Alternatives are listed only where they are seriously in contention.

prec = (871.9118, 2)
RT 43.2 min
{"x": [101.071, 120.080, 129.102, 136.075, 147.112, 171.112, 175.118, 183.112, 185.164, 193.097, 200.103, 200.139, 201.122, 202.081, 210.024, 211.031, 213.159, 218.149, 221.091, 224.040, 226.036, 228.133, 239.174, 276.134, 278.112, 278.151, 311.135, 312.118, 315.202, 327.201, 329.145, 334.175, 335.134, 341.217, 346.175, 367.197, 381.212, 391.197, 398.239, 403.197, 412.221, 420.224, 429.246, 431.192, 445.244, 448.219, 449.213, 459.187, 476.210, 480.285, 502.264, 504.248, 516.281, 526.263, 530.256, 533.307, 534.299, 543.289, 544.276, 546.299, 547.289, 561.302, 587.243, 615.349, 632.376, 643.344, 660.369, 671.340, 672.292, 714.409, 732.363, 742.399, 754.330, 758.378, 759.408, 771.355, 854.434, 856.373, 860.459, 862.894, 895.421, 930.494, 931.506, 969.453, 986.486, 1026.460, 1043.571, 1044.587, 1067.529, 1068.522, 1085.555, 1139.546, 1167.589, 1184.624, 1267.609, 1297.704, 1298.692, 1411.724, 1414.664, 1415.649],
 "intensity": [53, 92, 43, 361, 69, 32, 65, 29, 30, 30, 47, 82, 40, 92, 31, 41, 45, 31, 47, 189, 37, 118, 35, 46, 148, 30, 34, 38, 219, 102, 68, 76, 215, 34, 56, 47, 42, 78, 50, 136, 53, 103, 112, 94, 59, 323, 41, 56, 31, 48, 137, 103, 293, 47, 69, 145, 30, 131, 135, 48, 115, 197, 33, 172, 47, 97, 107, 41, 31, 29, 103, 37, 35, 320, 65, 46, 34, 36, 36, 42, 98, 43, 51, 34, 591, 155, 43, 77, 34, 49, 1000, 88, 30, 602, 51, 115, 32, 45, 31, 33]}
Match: QAEFQIMYGEGINSR [firm]
Formula: C75H115N21O25S
Monoisotopic mass: 1741.8094 Da
Mass error: -0.2 ppm
Share of listed intensity explained: 18%
Residues the ladder does not order: Q1-A2, G9-E10, G11-S14
Peaks accounted for:
ion	m/z
y1+	175.12
y5+	546.30
y7+	732.36
y8+	895.42
y8++	448.22
y9+	1026.46
y10+	1139.55
y11+	1267.61
y12+	1414.66
b2+	200.10
b3+	329.15
b4+	476.21
b3-H2O+	311.14
b3-NH3+	312.12
b4-NH3+	459.19
b5-NH3+	587.24
a1+	101.07
p-H2O++	862.89
imm. F	120.08
imm. Y	136.08

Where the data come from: For digestion, trypsin was used. The measurements were made on Q Exactive HF.